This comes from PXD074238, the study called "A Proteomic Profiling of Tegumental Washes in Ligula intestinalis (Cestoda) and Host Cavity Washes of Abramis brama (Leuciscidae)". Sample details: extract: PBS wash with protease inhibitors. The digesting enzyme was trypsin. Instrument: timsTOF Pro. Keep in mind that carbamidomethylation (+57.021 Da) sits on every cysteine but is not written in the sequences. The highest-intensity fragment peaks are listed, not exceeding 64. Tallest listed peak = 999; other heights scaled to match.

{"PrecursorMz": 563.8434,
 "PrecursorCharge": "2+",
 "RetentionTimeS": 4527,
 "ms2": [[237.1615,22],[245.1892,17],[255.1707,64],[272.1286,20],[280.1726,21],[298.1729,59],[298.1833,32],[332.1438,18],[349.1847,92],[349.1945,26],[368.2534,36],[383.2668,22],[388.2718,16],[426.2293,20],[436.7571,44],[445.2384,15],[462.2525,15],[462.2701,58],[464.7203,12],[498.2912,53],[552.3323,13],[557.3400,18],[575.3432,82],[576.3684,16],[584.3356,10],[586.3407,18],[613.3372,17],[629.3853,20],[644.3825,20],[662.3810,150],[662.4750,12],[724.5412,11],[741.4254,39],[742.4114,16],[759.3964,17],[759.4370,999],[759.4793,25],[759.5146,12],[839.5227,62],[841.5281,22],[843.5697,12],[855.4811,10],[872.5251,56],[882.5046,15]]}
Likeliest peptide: [+27.9949]-LILPSLISSR - 85%
Modifications: formylation on the N-terminus
Observed mass: 1125.672 Da
Order not fixed by the main ion series: L1-I2, S8-R10
Matched peaks: 237.1615: b2-H2O, 255.1707: b2, 349.1847: y3, 368.2534: b3, 436.7571: y8 2+, 445.2384: y4-NH3, 462.2701: y4, 498.2912: internal PSLIS, 552.3323: b5, 557.3400: y5-H2O, 575.3432: y5, 644.3825: y6-H2O, 662.3810: y6, 741.4254: y7-H2O, 742.4114: y7-NH3, 759.4370: y7, 855.4811: y8-NH3, 872.5251: y8